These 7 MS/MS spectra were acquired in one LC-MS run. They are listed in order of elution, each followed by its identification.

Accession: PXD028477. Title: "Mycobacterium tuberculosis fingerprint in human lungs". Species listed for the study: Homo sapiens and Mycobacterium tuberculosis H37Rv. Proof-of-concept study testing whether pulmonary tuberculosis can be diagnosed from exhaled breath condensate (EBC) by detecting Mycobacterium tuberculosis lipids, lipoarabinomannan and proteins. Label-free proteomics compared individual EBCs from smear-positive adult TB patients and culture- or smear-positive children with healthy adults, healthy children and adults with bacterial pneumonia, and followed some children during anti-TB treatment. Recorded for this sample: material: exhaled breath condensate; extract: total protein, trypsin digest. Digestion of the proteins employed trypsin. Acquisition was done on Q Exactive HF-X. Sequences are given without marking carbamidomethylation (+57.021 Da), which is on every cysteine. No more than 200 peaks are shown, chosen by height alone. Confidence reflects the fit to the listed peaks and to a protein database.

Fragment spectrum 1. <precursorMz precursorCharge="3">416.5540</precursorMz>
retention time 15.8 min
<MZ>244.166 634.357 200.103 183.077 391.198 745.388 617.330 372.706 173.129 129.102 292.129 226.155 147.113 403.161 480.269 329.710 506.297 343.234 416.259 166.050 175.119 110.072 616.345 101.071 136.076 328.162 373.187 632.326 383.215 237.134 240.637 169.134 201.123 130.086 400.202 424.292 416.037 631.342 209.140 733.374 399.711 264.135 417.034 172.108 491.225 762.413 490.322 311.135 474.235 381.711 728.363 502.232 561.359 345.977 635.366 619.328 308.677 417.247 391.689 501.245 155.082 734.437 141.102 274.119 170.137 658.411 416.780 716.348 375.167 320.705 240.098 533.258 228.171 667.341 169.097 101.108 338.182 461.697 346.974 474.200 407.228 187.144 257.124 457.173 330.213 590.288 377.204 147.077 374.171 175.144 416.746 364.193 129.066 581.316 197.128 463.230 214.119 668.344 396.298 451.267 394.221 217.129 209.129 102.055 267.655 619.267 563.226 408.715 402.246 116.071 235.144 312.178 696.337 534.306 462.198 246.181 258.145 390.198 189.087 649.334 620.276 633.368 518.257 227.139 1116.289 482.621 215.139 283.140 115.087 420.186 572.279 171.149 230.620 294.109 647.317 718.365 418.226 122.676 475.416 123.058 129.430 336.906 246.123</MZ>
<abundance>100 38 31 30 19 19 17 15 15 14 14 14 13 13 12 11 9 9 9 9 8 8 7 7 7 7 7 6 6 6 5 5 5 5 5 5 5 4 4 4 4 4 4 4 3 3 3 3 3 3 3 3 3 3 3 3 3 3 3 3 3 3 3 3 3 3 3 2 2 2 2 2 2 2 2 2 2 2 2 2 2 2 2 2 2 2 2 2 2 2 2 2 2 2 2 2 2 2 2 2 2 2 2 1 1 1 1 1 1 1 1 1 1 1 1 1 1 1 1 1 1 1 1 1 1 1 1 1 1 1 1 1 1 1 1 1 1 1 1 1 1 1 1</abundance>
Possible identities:
* HVTLTDTPAHR (90%)
Theoretical neutral mass: 1246.6418 Da
Protein match: Trehalose-binding lipoprotein LpqY (lpqY, P9WGU9)
Species: Mycobacterium tuberculosis
Precursor neutral mass: 1246.640 Da
Fragment ions:
immonium H	110.072
y1	175.119
a2	209.140
b4-H2O²⁺	217.129
b2	237.134
y4²⁺	240.637
b5-H2O²⁺	267.655
y2	312.178
b3	338.182
y3	383.215
y7-H2O²⁺	390.198
b4	451.267
y4	480.269
b5-H2O	534.306
y5	581.316
b6-H2O	649.334
b6	667.341
b6 M+1	668.344
y6	696.337
Probably mixed in: AQQYVPK [z=2] - y1 147.113, b2 200.103, y2 244.166, b3 328.162, y3 343.234, b4 491.225, y4 506.297, y5 634.357, y6 762.413

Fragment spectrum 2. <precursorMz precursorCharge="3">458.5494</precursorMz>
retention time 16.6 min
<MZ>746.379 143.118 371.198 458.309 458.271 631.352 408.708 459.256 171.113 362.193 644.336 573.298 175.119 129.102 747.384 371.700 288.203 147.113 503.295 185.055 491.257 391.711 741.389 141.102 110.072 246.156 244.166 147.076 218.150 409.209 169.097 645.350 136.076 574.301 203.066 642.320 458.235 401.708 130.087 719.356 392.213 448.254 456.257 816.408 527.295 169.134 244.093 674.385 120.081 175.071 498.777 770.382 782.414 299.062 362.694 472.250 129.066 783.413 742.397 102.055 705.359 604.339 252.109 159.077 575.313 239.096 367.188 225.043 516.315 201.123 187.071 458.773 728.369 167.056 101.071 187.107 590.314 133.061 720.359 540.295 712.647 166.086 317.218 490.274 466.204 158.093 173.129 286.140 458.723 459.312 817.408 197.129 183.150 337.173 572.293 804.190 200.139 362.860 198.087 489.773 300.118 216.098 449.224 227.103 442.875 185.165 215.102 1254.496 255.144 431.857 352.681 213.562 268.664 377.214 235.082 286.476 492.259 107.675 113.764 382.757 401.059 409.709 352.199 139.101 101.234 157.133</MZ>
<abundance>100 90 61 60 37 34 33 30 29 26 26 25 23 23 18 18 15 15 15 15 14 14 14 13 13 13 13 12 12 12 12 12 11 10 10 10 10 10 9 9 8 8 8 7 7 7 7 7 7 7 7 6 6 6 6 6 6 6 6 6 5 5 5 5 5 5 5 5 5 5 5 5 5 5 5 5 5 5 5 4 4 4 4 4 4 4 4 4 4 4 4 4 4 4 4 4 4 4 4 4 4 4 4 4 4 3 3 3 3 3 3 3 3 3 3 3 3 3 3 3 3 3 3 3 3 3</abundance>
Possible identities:
* DDM(ox)TLHEAQVAK (90%)
Theoretical neutral mass: 1372.6293 Da
Protein match: Methoxy mycolic acid synthase MmaA3 (mmaA3, P0CH91)
Species: Mycobacterium tuberculosis
Precursor neutral mass: 1372.626 Da
Fragment ions:
immonium Q	101.071
immonium E	102.055
immonium H	110.072
y1-H2O	129.102
y1-NH3	130.087
y1	147.113
y2-H2O	200.139
y2-NH3	201.123
a2	203.066
y2	218.150
y3	317.218
y7²⁺	391.711
y7²⁺ M+1	392.213
y8²⁺	448.254
y9-H2O²⁺	489.773
y9-H2O²⁺ M+1	490.274
y9²⁺	498.777
y5	516.315
y10-CH4SO²⁺	540.295
y10²⁺	572.293
y6	645.350
y7	782.414
y7 M+1	783.413

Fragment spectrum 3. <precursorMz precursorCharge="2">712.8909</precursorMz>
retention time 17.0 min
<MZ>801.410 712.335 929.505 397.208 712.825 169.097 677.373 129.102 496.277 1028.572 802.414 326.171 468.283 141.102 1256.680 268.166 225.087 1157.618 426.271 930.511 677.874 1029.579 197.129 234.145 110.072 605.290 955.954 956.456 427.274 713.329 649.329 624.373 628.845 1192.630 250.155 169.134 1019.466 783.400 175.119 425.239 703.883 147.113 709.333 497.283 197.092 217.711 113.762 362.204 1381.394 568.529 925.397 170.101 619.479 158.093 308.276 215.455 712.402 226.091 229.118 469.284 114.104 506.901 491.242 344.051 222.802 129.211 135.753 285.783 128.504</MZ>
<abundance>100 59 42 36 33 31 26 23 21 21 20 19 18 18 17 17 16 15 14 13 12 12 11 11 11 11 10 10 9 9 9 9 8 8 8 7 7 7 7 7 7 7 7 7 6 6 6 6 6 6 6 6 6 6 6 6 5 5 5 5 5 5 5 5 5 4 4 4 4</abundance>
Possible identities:
* APVEVKPVGGEQSK (99%)
Theoretical neutral mass: 1423.7671 Da
Protein match: carbonic anhydrase (Rv3273, P96878)
Species: Mycobacterium tuberculosis
Precursor neutral mass: 1423.767 Da
Fragment ions:
y1-H2O	129.102
a2	141.102
y1	147.113
b2	169.097
int(PV-CO)	169.134
b2 M+1	170.101
int(PV)	197.129
int(VE)	229.118
y2	234.145
b3-H2O	250.155
b3	268.166
int(PVE)	326.171
y3	362.204
b4	397.208
int(PVEV)	425.239
a5	468.283
a5 M+1	469.284
y4	491.242
b5	496.277
b5 M+1	497.283
y6	605.290
b6	624.373
y12²⁺	628.845
y13²⁺	677.373
y13²⁺ M+1	677.874
precursor-H2O²⁺	703.883
y8-H2O	783.400
y8	801.410
y8 M+1	802.414
y9	929.505
y9 M+1	930.511
y10	1028.572
y10 M+1	1029.579
y11	1157.618
y12	1256.680

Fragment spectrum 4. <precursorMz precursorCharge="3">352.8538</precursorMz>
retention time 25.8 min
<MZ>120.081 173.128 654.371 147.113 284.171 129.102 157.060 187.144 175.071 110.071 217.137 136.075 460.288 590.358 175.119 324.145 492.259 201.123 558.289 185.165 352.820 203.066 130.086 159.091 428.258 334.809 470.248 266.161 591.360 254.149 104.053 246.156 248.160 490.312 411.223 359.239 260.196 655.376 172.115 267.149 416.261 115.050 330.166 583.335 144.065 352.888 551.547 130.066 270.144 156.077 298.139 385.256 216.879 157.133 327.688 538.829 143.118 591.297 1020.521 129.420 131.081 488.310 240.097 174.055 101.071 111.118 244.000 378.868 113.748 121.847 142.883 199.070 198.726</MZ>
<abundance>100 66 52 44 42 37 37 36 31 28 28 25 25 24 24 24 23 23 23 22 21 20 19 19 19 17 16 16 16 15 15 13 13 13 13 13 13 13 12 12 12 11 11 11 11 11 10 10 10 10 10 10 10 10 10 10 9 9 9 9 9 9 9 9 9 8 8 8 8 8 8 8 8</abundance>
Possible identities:
* SDTVALWHK (99%)
Theoretical neutral mass: 1055.5400 Da
Protein match: 2-methylcitrate dehydratase (prpD, O06582)
Species: Mycobacterium tuberculosis
Precursor neutral mass: 1055.540 Da
Fragment ions:
immonium H	110.071
y1-H2O	129.102
y1-NH3	130.086
y1	147.113
immonium W	159.091
a2	175.071
b2	203.066
y2-H2O	266.161
y2-NH3	267.149
y2	284.171
y5²⁺	327.688
y3	470.248
y4	583.335
y5	654.371
y5 M+1	655.376

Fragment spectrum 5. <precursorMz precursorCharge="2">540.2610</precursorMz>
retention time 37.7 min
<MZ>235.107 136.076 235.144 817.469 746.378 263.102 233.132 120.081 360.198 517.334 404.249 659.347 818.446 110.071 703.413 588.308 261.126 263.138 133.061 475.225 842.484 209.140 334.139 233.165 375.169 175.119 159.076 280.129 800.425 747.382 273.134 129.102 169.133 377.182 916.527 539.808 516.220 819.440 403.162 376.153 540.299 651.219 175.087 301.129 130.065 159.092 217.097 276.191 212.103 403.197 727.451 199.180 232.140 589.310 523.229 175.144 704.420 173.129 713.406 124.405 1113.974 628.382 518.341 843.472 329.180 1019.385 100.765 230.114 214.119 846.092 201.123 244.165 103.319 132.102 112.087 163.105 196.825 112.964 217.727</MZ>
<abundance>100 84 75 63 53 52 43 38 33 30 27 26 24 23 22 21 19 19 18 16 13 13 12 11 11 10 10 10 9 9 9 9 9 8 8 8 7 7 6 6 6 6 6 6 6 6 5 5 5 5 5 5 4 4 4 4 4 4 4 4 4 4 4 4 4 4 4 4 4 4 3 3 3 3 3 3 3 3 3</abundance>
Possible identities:
* DFASALDQGR (99%)
Theoretical neutral mass: 1078.5043 Da
Protein match: Alpha-1,4-glucan:maltose-1-phosphate maltosyltransferase (glgE, P9WQ17)
Species: Mycobacterium tuberculosis
Precursor neutral mass: 1078.507 Da
Fragment ions:
immonium R-NH3	112.087
immonium F	120.081
y1	175.119
int(ASA-H2O)	212.103
int(ASA)	230.114
y2	232.140
a2	235.107
b2	263.102
b3	334.139
y3	360.198
int(FASA)	377.182
b4-H2O	403.162
y4	475.225
y5	588.308
y5 M+1	589.310
y6	659.347
y7	746.378
y7 M+1	747.382

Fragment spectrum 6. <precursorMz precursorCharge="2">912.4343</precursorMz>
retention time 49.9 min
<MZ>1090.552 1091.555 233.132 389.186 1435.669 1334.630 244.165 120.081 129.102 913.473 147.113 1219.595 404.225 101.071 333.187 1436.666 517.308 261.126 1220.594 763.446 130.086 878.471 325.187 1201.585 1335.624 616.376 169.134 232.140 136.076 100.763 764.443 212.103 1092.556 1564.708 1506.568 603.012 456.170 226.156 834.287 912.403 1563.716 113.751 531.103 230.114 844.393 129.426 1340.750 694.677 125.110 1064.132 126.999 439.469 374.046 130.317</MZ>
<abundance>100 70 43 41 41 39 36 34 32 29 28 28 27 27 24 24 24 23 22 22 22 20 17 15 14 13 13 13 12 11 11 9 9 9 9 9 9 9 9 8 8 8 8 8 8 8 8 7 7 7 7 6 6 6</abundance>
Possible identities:
* M(ox)LQTDEPDDFVLATGR (90%)
Theoretical neutral mass: 1822.8407 Da
Protein match: GDP-mannose 4,6-dehydratase (gmdA, P71790)
Species: Mycobacterium tuberculosis
Precursor neutral mass: 1822.854 Da
Fragment ions:
immonium Q	101.071
immonium F	120.081
int(QT-H2O)	212.103
int(QT)	230.114
y2	232.140
a2	233.132
b2	261.126
b3-CH4SO	325.187
y3	333.187
b3	389.186
y4	404.225
y5	517.308
y6	616.376
y7	763.446
y7 M+1	764.443
y8	878.471
y10	1090.552
y10 M+1	1091.555
y10 M+2	1092.556
y11-H2O	1201.585
y11	1219.595
y11 M+1	1220.594
y12	1334.630
y12 M+1	1335.624
y13	1435.669
y13 M+1	1436.666
y14	1563.716
y14 M+1	1564.708

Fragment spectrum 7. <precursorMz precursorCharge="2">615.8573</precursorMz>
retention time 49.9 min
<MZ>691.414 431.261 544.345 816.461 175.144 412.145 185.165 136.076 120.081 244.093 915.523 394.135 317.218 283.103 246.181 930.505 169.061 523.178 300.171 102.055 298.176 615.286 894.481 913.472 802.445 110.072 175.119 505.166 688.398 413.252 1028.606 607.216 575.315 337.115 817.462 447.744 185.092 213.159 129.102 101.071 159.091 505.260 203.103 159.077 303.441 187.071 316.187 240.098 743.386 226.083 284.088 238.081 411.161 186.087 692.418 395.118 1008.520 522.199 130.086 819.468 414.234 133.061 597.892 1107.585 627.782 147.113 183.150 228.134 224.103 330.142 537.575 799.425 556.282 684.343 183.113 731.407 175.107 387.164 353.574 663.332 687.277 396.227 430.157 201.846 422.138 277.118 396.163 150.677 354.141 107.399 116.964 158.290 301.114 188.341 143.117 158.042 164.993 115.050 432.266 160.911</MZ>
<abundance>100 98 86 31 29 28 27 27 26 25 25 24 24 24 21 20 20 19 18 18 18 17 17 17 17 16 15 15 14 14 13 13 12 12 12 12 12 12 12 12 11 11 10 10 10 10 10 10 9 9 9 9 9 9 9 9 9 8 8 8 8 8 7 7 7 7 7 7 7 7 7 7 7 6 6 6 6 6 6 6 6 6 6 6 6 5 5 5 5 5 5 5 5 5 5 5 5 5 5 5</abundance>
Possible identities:
* TTLVQITELGR (90%)
Theoretical neutral mass: 1229.6980 Da
Protein match: Possible transcriptional regulatory protein (Rv0737, I6Y8K3)
Species: Mycobacterium tuberculosis
Precursor neutral mass: 1229.700 Da
Fragment ions:
immonium Q	101.071
immonium E	102.055
a2	175.107
y1	175.119
b2-H2O	185.092
b2	203.103
b3-H2O	298.176
b3	316.187
y5	575.315
y6	688.398
y7-NH3	799.425
y7	816.461
y7 M+1	817.462
y8	915.523
y9	1028.606